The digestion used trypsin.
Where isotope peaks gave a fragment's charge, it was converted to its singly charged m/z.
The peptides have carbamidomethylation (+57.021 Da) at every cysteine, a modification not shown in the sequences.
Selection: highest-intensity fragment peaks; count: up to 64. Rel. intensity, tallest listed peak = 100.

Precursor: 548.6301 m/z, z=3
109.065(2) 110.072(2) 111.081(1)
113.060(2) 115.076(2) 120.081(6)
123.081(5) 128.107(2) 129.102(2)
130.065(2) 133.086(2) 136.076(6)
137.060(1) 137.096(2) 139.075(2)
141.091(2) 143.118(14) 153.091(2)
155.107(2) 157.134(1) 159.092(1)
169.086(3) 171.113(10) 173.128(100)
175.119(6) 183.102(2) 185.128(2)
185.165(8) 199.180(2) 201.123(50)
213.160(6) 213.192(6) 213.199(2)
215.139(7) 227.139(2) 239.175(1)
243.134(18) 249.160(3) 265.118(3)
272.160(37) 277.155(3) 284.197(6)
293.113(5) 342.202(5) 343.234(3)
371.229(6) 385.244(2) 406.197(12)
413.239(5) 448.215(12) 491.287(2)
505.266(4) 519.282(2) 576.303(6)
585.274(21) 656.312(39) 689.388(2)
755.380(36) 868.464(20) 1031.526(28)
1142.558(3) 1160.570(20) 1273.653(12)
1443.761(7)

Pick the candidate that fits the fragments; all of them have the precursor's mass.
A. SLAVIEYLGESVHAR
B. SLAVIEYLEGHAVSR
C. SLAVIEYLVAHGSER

C
Matched fragment ions of the b and y series: 10 for A, 10 for B and 13 for C.

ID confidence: confident
Marked peaks:
Imm-H 110.072
Imm-Y 136.076
int AV-28 143.118
int LA-28 157.134
int AV 171.113
a2 173.128
y1 175.119
int LA 185.128
int VI-28 185.165
b2 201.123
int VI 213.160
int IE-28 215.139
int IE 243.134
int YL-28 249.160
int EY-28 265.118
b3 272.160
int YL 277.155
int LAV 284.197
int EY 293.113
int VIE 342.202
a4 343.234
b4 371.229
int IEY 406.197
int AVIE 413.239
y4 448.215
int VIEY 505.266
int IEYL 519.282
y5 585.274
y6 656.312
y7 755.380
y8 868.464
y9 1031.526
y10-18 1142.558
y10 1160.570
y11 1273.653
y13 1443.761